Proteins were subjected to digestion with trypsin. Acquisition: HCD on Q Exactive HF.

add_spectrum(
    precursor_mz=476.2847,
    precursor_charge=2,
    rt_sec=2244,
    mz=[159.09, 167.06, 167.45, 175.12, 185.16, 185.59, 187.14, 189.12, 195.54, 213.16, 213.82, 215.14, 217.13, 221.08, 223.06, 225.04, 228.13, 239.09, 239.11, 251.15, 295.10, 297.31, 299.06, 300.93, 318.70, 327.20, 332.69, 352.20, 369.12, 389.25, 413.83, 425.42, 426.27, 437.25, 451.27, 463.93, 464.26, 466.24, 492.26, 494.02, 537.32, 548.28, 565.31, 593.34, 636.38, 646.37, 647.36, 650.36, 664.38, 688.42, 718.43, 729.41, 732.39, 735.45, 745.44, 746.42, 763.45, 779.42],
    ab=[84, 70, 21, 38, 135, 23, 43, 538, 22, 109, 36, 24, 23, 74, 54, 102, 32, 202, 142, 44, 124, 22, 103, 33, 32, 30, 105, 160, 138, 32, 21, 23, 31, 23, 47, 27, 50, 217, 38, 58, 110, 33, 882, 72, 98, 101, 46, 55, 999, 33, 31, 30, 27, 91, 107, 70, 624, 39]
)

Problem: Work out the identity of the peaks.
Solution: 189.12 is y2; 239.11 is b2; 352.20 is b3; 466.24 is b4; 565.31 is b5; 664.38 is b6; 332.69 is b6²⁺; 763.45 is b7; 548.28 is b5-NH3; 646.37 is b6-H2O; 647.36 is b6-NH3; 745.44 is b7-H2O; 746.42 is b7-NH3; 537.32 is a5; 636.38 is a6; 735.45 is a7; 185.16 is int(VI-CO); 213.16 is int(VI); 228.13 is int(IN); 251.15 is int(HI); 327.20 is int(INV); 426.27 is int(INVV); 464.26 is int(HINV)

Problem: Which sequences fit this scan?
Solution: THINVVVIG, probability 99%

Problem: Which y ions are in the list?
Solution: y2.

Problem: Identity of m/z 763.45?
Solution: The ion b7 accounts for m/z 763.45: the first 7 residues (THINVVV), charge 1+.

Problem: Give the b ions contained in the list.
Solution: b2, b3, b4, b5, b6 and b7.